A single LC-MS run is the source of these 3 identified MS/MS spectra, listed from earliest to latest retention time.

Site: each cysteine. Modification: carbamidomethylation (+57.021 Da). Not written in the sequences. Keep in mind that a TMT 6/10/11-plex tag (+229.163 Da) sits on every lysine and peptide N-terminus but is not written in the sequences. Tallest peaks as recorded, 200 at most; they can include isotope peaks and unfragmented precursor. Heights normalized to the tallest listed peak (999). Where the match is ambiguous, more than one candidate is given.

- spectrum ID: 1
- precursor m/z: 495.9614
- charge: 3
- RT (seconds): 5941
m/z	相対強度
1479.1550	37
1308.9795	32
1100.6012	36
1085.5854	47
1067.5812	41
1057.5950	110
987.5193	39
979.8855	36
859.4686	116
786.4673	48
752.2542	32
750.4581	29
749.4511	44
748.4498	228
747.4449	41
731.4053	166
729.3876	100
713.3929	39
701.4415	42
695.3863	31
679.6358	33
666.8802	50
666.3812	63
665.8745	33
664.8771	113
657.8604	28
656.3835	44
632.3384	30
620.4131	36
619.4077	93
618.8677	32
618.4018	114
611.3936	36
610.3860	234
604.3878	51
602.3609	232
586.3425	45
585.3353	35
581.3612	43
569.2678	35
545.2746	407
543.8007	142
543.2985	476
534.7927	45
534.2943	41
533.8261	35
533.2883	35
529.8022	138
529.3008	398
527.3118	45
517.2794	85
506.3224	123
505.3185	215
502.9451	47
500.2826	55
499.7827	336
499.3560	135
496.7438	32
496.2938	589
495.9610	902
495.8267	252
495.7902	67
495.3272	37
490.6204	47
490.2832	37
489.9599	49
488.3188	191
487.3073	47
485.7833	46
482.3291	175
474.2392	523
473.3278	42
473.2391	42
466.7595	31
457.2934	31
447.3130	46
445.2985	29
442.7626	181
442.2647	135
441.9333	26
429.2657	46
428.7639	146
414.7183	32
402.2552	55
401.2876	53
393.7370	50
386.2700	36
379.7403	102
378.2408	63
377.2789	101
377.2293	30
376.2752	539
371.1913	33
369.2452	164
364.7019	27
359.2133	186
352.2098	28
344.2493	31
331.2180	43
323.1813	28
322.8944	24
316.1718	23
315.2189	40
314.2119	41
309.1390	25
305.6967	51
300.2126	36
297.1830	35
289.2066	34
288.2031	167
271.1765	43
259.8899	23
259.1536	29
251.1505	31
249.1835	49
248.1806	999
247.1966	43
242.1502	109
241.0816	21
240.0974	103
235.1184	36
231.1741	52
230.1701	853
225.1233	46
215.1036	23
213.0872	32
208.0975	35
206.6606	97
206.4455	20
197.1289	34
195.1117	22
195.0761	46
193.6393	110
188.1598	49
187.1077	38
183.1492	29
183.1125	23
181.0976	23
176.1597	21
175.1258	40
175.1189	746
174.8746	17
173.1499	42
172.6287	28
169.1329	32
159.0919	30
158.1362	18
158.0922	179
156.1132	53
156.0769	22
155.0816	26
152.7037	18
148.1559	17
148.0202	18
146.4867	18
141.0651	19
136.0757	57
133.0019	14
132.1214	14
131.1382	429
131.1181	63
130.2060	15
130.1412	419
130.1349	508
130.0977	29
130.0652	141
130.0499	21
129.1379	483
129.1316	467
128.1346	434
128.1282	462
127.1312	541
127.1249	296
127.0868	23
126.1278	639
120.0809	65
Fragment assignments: 495.9610 is precursor(3+) | 230.1701 is cleaved tag | 175.1189 is y1 | 126.1278 is tag reporter | 496.2938 is precursor(3+)+i | 127.1312 is tag reporter | 130.1349 is tag reporter | 129.1379 is tag reporter | 543.2985 is b7(2+) | 129.1316 is tag reporter | 128.1282 is tag reporter | 128.1346 is tag reporter | 131.1382 is tag reporter | 130.1412 is tag reporter | 499.7827 is b6(2+) | 127.1249 is tag reporter | 610.3860 is b3-NH3 | 602.3609 is y5 | 488.3188 is y4 | 442.7626 is b5(2+) | 158.0922 is y1-NH3 | 482.3291 is b2-NH3 | 288.2031 is y2 | 731.4053 is y6 | 543.8007 is b7(2+)+i | 499.3560 is b2 | 859.4686 is y7 | 193.6393 is b1(2+) | 1057.5950 is a7 | 378.2408 is b4(2+) | 500.2826 is b6(2+)+i | 401.2876 is y3 | 231.1741 is cleaved tag+i | 305.6967 is b3-NH3(2+) | 489.9599 is precursor-H2O(3+) | 1085.5854 is b7 | 490.6204 is precursor-NH3(3+)+i | 534.7927 is b7-H2O(2+)+i | 656.3835 is b9(2+) | 271.1765 is y2-NH3 | 534.2943 is b7-H2O(2+) | 1067.5812 is b7-H2O | 314.2119 is b3(2+) | 713.3929 is y6-H2O | 987.5193 is y8 | 490.2832 is precursor-NH3(3+) | 611.3936 is b3-NH3+i | 386.2700 is b1 | 1100.6012 is y9 | 585.3353 is y5-NH3 | 289.2066 is y2+i
Possible identities:
#1 RLQQENSILR [secure]
Molecular formula: C60[13C]4H113N20[15N]O19
Organism: Homo sapiens
Termini: one end was not made by the enzyme

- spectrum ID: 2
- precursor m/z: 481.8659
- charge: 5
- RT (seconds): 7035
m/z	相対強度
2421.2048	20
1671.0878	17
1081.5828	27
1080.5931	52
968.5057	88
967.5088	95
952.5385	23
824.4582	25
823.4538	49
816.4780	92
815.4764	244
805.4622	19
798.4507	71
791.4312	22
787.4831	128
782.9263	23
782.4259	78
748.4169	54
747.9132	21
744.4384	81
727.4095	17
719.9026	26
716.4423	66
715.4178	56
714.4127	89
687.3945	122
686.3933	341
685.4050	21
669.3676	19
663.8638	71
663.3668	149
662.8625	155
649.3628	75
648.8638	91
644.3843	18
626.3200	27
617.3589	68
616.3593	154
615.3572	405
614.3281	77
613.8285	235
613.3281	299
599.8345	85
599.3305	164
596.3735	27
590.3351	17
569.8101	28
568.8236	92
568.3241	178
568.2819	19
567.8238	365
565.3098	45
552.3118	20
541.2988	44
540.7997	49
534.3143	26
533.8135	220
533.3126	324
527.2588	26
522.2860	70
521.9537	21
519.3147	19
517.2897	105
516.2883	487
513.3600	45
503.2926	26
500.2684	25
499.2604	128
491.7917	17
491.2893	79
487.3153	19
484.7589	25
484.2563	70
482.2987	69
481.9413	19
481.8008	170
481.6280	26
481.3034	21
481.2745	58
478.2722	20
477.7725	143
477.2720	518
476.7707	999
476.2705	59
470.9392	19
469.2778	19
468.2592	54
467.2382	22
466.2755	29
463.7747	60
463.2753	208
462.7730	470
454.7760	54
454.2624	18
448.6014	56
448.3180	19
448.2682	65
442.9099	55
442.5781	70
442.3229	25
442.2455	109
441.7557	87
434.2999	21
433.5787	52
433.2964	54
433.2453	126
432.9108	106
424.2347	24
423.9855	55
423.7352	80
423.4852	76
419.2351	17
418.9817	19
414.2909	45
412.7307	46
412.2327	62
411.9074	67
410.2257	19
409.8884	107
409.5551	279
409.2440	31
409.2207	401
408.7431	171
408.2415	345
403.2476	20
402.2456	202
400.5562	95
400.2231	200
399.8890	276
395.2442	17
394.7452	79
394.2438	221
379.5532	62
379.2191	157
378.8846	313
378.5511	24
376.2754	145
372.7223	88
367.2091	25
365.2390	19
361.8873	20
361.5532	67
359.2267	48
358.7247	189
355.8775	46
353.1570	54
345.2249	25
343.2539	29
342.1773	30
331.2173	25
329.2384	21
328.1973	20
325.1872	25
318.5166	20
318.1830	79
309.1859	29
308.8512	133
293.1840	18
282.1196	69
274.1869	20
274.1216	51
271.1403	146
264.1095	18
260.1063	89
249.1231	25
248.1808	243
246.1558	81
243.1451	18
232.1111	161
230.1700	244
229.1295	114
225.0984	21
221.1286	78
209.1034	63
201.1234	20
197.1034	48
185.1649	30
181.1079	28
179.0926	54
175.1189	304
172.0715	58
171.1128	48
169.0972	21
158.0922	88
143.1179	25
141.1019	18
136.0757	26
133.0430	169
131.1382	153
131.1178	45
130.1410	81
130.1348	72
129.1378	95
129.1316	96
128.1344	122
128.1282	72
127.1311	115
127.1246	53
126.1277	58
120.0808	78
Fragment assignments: 476.7707 is b6(2+) | 477.2720 is b6(2+)+i | 516.2883 is y5 | 615.3572 is y6 | 409.2207 is b8(3+) | 408.2415 is b5(2+) | 686.3933 is y7 | 533.3126 is b7(2+) | 175.1189 is y1 | 613.3281 is b8(2+) | 409.5551 is b8(3+)+i | 230.1700 is cleaved tag | 815.4764 is b5 | 613.8285 is b8(2+)+i | 533.8135 is b7(2+)+i | 402.2456 is y4 | 408.7431 is b5(2+)+i | 133.0430 is Imm-C(cam) | 232.1111 is int(CV-CO) | 662.8625 is b9(2+) | 616.3593 is y6+i | 131.1382 is tag reporter | 663.3668 is b9(2+)+i | 271.1403 is int(VNG) | 477.7725 is b6(2+)+2i | 499.2604 is y5-NH3 | 787.4831 is a5 | 687.3945 is y7+i | 128.1344 is tag reporter | 127.1311 is tag reporter | 229.1295 is y2-NH3 | 442.2455 is b9(3+) | 409.8884 is b8(3+)+2i | 517.2897 is y5+i | 129.1316 is tag reporter | 129.1378 is tag reporter | 967.5088 is y10 | 816.4780 is b5+i | 260.1063 is int(CV) | 158.0922 is y1-NH3 | 968.5057 is y10+i | 372.7223 is b4(2+) | 130.1410 is tag reporter | 246.1558 is y2 | 744.4384 is b4 | 318.1830 is b6(3+) | 782.4259 is b12-H2O(2+) | 614.3281 is b8(2+)+2i | 128.1282 is tag reporter | 130.1348 is tag reporter | 663.8638 is b9(2+)+2i | 798.4507 is b5-NH3 | 442.5781 is b9(3+)+i | 484.2563 is y10(2+) | 282.1196 is int(GSH) | 617.3589 is y6+2i | 716.4423 is a4 | 209.1034 is int(AH) | 412.2327 is y8(2+) | 126.1277 is tag reporter | 172.0715 is int(NG) | 442.9099 is b9(3+)+2i | 748.4169 is b11(2+)+i | 468.2592 is b6-NH3(2+) | 353.1570 is int(GSHA) | 127.1246 is tag reporter | 1080.5931 is y11 | 274.1216 is int(LC) | 540.7997 is y11(2+) | 823.4538 is y8 | 197.1034 is int(SH-CO) | 171.1128 is int(IG) | 412.7307 is y8(2+)+i | 355.8775 is b7(3+) | 541.2988 is y11(2+)+i | 409.2440 is b5(2+)+2i | 342.1773 is int(AVNG) | 181.1079 is int(AH-CO) | 596.3735 is b3-NH3 | 534.3143 is b7(2+)+2i | 484.7589 is y10(2+)+i | 500.2684 is y5-NH3+i | 143.1179 is int(IG-CO) | 345.2249 is y3 | 824.4582 is y8+i | 782.9263 is b12-H2O(2+)+i | 952.5385 is b6 | 791.4312 is b12(2+) | 225.0984 is int(SH) | 747.9132 is b11(2+) | 403.2476 is y4+i | 478.2722 is b6(2+)+3i | 328.1973 is y3-NH3 | 318.5166 is b6(3+)+i | 669.3676 is y7-NH3 | 410.2257 is b8(3+)+3i | 264.1095 is int(GSH-H2O) | 590.3351 is y12(2+) | 727.4095 is b4-NH3
Possible identities:
#1 RINMAHLCVIGSHAVNGVAR as its M+1 isotope [secure]
Molecular formula: C99[13C]4H175N34[15N]O27S2
Organism: Homo sapiens

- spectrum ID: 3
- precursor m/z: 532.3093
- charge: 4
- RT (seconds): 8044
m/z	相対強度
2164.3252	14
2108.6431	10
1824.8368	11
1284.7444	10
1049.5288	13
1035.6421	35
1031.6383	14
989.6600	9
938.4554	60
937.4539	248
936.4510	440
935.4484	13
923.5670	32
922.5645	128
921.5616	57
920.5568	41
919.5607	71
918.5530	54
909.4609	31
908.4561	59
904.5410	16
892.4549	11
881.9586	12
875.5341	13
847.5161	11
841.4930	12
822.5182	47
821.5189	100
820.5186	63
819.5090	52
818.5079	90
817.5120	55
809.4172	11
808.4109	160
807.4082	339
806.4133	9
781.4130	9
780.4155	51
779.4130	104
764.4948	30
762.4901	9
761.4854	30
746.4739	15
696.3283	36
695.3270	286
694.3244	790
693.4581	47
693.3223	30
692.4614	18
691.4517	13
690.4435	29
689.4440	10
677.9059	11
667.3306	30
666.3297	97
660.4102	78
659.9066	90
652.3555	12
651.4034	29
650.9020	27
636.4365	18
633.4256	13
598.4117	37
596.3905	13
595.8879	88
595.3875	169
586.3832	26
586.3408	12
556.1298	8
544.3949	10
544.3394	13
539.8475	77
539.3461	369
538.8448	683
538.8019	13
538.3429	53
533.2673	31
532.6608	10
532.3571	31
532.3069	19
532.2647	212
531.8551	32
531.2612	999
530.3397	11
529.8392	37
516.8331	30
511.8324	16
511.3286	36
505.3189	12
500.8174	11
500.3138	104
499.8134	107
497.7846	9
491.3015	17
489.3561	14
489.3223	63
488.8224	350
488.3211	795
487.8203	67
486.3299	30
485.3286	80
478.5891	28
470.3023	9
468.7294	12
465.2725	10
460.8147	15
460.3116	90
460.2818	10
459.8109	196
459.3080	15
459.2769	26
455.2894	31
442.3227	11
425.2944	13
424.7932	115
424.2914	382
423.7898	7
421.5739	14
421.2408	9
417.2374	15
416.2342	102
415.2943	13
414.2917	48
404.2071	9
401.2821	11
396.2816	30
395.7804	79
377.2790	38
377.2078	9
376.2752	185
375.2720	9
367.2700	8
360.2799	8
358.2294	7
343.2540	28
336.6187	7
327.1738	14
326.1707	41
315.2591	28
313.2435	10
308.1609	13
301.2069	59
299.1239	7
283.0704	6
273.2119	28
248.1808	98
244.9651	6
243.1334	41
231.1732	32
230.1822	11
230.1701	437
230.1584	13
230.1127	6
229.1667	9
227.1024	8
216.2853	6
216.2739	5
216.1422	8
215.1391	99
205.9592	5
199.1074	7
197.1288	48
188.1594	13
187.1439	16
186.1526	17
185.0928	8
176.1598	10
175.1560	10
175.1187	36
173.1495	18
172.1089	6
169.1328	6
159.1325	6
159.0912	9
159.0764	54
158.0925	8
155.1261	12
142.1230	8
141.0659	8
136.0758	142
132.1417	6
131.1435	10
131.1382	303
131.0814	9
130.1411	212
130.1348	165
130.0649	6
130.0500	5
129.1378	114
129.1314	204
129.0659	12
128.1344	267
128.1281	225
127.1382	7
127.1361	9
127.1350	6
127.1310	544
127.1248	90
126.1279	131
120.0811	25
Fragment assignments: 488.3211 is y6(2+) | 694.3244 is b4 | 538.8448 is y7(2+) | 127.1310 is tag reporter | 936.4510 is b6 | 230.1701 is cleaved tag | 424.2914 is y4(2+) | 539.3461 is y7(2+)+i | 488.8224 is y6(2+)+i | 807.4082 is b5 | 131.1382 is tag reporter | 695.3270 is b4+i | 128.1344 is tag reporter | 937.4539 is b6+i | 128.1281 is tag reporter | 130.1411 is tag reporter | 129.1314 is tag reporter | 459.8109 is y5(2+) | 376.2752 is y1 | 595.3875 is y8(2+) | 130.1348 is tag reporter | 808.4109 is b5+i | 136.0758 is Imm-Y | 126.1279 is tag reporter | 424.7932 is y4(2+)+i | 129.1378 is tag reporter | 779.4130 is a5 | 416.2342 is b2 | 215.1391 is int(IT) | 666.3297 is a4 | 127.1248 is tag reporter | 659.9066 is y9(2+) | 460.3116 is y5(2+)+i | 595.8879 is y8(2+)+i | 395.7804 is y3(2+) | 660.4102 is y9(2+)+i | 539.8475 is y7(2+)+2i | 489.3223 is y6(2+)+2i | 938.4554 is b6+2i | 908.4561 is a6 | 301.2069 is b1 | 159.0764 is int(TG) | 780.4155 is a5+i | 197.1288 is int(IT-H2O) | 243.1334 is int(IE) | 377.2790 is y1+i | 529.8392 is y7-H2O(2+) | 696.3283 is b4+2i | 231.1732 is cleaved tag+i | 909.4609 is a6+i | 667.3306 is a4+i | 396.2816 is y3(2+)+i | 651.4034 is y9-H2O(2+)+i | 273.2119 is a1 | 650.9020 is y9-H2O(2+) | 586.3832 is y8-H2O(2+) | 187.1439 is int(IT-CO) | 460.8147 is y5(2+)+2i | 417.2374 is b2+i | 1049.5288 is b7 | 596.3905 is y8(2+)+2i | 425.2944 is y4(2+)+2i | 129.0659 is int(GA) | 530.3397 is y7-H2O(2+)+i | 809.4172 is b5+2i | 131.1435 is tag reporter | 127.1361 is tag reporter | 131.0814 is int(TG-CO) | 781.4130 is a5+2i | 367.2700 is y2(2+) | 141.0659 is int(TG-H2O) | 216.1422 is int(IT)+i | 127.1382 is tag reporter | 132.1417 is tag reporter+i | 230.1127 is int(TGA) | 127.1350 is tag reporter
Possible identities:
#1 ADDYIEITGAGGKK as its M+1 isotope [secure]
Molecular formula: C86[13C]12H160N19[15N]3O29
Organism: Homo sapiens

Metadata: Sample source (organism): Homo sapiens. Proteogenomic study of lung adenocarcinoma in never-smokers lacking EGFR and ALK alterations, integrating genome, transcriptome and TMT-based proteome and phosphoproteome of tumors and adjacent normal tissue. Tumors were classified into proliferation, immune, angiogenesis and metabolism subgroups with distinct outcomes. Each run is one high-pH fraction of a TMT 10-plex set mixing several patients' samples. enzyme=trypsin. Precursors were fragmented using HCD; instrument: Q Exactive.